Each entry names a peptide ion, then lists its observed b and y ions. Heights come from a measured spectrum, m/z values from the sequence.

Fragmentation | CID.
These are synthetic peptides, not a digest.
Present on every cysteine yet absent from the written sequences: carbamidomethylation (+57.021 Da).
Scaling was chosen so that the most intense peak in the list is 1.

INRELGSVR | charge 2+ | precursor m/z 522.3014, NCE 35
175.119	0.22 [y1]
228.134	0.03 [b2]
257.143	0.04 [b4²⁺]
266.166	0.01 [y5²⁺]
274.187	0.03 [y2]
342.195	0.01 [b6²⁺]
361.219	0.05 [y3]
384.235	0.13 [b3]
408.738	0.12 [y7²⁺]
418.241	0.21 [y4]
435.246	0.03 [b8²⁺]
465.759	0.14 [y8²⁺]
513.278	1.00 [b4]
531.325	0.35 [y5]
626.362	0.08 [b5]
660.367	0.33 [y6]
683.383	0.08 [b6]
770.416	0.17 [b7]
816.469	0.02 [y7]
869.484	0.38 [b8]
930.512	0.01 [y8]

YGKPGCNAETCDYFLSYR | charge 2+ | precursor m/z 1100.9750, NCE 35
338.182	0.02 [y2]
349.187	0.02 [b3]
425.214	0.07 [y3]
446.240	0.01 [b4]
489.211	0.01 [b9²⁺]
503.261	0.01 [b5]
538.298	0.07 [y4]
619.750	0.01 [b11²⁺]
663.292	0.04 [b6]
677.264	0.01 [b12²⁺]
677.293	0.01 [y10²⁺]
685.367	0.09 [y5]
769.833	0.01 [y12²⁺]
777.335	0.04 [b7]
832.329	0.01 [b14²⁺]
848.372	0.58 [b8]
848.430	0.58 [y6]
878.359	0.01 [y14²⁺]
926.885	1.00 [y15²⁺]
932.387	0.01 [b16²⁺]
963.457	0.08 [y7]
977.415	0.09 [b9]
990.933	0.43 [y16²⁺]
1019.443	0.10 [y17²⁺]
1078.462	0.11 [b10]
1123.488	0.13 [y8]
1224.535	0.34 [y9]
1238.493	0.02 [b11]
1353.520	0.50 [b12]
1353.578	0.50 [y10]
1424.615	0.15 [y11]
1516.583	0.03 [b13]
1538.658	0.10 [y12]
1663.652	0.03 [b14]
1698.689	0.04 [y13]
1755.710	0.05 [y14]
1776.736	0.05 [b15]
1852.763	0.49 [y15]
1863.768	0.01 [b16]

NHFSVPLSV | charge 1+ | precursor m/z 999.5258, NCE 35
318.202	0.03 [y3]
399.178	0.48 [b3]
415.255	0.19 [y4]
486.210	0.19 [b4]
514.324	0.05 [y5]
585.278	1.00 [b5]
601.356	0.01 [y6]
682.331	0.03 [b6]
748.424	0.09 [y7]
795.415	0.23 [b7]
882.447	0.27 [b8]
885.483	0.06 [y8]

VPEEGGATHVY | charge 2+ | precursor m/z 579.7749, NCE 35
182.081	0.02 [y1]
197.128	0.03 [b2]
281.150	0.06 [y2]
295.650	0.01 [y5²⁺]
324.161	0.01 [y6²⁺]
326.171	0.03 [b3]
352.672	0.01 [y7²⁺]
418.208	0.05 [y3]
439.704	0.68 [b9²⁺]
455.214	0.05 [b4]
489.238	0.37 [b10²⁺]
512.235	0.01 [b5]
519.256	0.05 [y4]
530.241	1.00 [y10²⁺]
569.257	0.01 [b6]
590.293	0.02 [y5]
640.294	0.01 [b7]
647.315	0.03 [y6]
704.336	0.13 [y7]
741.341	0.02 [b8]
833.379	0.09 [y8]
878.400	0.15 [b9]
962.421	0.10 [y9]
977.469	0.02 [b10]
1059.474	0.03 [y10]

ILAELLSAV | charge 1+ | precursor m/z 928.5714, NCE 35
276.155	0.01 [y3]
298.213	0.01 [b3]
389.239	0.01 [y4]
427.255	0.09 [b4]
502.324	0.02 [y5]
540.339	0.23 [b5]
631.366	0.02 [y6]
653.423	0.34 [b6]
702.403	0.02 [y7]
740.455	0.15 [b7]
811.492	1.00 [b8]
815.487	0.01 [y8]

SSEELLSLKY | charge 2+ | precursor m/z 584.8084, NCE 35
175.071	0.01 [b2]
182.081	0.28 [y1]
304.114	0.01 [b3]
310.176	0.15 [y2]
312.192	0.01 [y5²⁺]
368.734	0.01 [y6²⁺]
423.260	0.04 [y3]
433.157	0.06 [b4]
433.255	0.06 [y7²⁺]
494.271	0.18 [b9²⁺]
497.776	0.02 [y8²⁺]
510.292	0.24 [y4]
541.292	0.01 [y9²⁺]
546.241	0.14 [b5]
623.376	0.15 [y5]
659.325	1.00 [b6]
736.460	0.06 [y6]
746.357	0.06 [b7]
859.441	0.47 [b8]
865.503	0.05 [y7]
987.536	0.79 [b9]
994.546	0.05 [y8]
1081.578	0.01 [y9]

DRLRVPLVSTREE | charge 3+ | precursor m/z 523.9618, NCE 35
148.060	0.01 [y1]
193.113	0.01 [b3²⁺]
217.106	0.01 [y3²⁺]
271.164	0.34 [b4²⁺]
272.135	0.09 [b2]
277.103	0.02 [y2]
311.146	0.05 [y5²⁺]
320.698	0.08 [b5²⁺]
360.680	0.25 [y6²⁺]
369.224	0.03 [b6²⁺]
385.219	0.05 [b3]
417.222	0.16 [y7²⁺]
425.767	0.10 [b7²⁺]
433.204	0.08 [y3]
465.748	0.50 [y8²⁺]
475.301	0.63 [b8²⁺]
515.282	0.15 [y9²⁺]
534.252	0.12 [y4]
541.320	0.03 [b4]
569.341	0.13 [b10²⁺]
593.333	0.05 [y10²⁺]
621.284	1.00 [y5]
640.389	0.03 [b5]
647.391	0.05 [b11²⁺]
649.875	0.52 [y11²⁺]
711.912	0.08 [b12²⁺]
720.352	0.63 [y6]
737.442	0.01 [b6]
833.436	0.40 [y7]
850.526	0.01 [b7]
930.489	0.25 [y8]
949.594	0.01 [b8]
1029.557	0.04 [y9]

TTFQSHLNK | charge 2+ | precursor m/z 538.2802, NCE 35
203.103	0.13 [b2]
256.153	0.02 [y4²⁺]
261.156	0.28 [y2]
350.171	0.02 [b3]
374.240	0.20 [y3]
408.206	0.03 [b7²⁺]
437.233	1.00 [y7²⁺]
465.227	0.08 [b8²⁺]
478.230	0.16 [b4]
487.756	0.19 [y8²⁺]
511.299	0.58 [y4]
565.262	0.05 [b5]
598.331	0.46 [y5]
702.321	0.14 [b6]
726.389	0.25 [y6]
815.405	0.33 [b7]
873.458	0.52 [y7]
929.448	0.29 [b8]
974.505	0.02 [y8]